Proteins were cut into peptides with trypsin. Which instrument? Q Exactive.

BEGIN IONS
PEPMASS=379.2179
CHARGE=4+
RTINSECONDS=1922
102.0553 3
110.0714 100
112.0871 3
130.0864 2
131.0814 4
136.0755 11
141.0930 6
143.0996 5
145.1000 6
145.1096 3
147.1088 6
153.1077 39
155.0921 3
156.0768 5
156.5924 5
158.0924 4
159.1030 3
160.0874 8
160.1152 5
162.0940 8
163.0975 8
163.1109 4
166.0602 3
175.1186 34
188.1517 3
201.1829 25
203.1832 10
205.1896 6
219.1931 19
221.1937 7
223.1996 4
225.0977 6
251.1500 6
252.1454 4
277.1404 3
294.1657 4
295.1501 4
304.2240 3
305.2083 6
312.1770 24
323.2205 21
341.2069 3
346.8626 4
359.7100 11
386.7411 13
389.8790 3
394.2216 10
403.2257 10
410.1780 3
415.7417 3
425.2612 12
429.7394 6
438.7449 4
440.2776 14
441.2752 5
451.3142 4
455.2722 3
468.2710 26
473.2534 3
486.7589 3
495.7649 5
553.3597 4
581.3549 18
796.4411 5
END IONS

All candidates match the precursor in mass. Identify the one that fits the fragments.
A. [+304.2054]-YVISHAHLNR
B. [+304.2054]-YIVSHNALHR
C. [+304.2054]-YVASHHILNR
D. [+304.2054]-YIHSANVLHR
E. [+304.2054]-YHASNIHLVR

D
For the b and y ions, the match counts are 2 for A, 6 for B, 3 for C, 11 for D and 4 for E.

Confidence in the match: 99%
Ion assignments: imm(H) (110.0714) | imm(R-NH3) (112.0871) | imm(Y) (136.0755) | y2++ (156.5924) | y1-NH3 (158.0924) | y1 (175.1186) | internal-HS (225.0977) | internal-IH (251.1500) | y2-H2O (294.1657) | y2-NH3 (295.1501) | cleaved tag (305.2083) | y2 (312.1770) | b3++ (359.7100) | b4-H2O++ (394.2216) | b4++ (403.2257) | internal-HSAN (410.1780) | y3 (425.2612) | b5-H2O++ (429.7394) | b5++ (438.7449) | a1 (440.2776) | b1 (468.2710) | b6-H2O++ (486.7589) | b6++ (495.7649) | a2 (553.3597) | b2 (581.3549) | y7 (796.4411)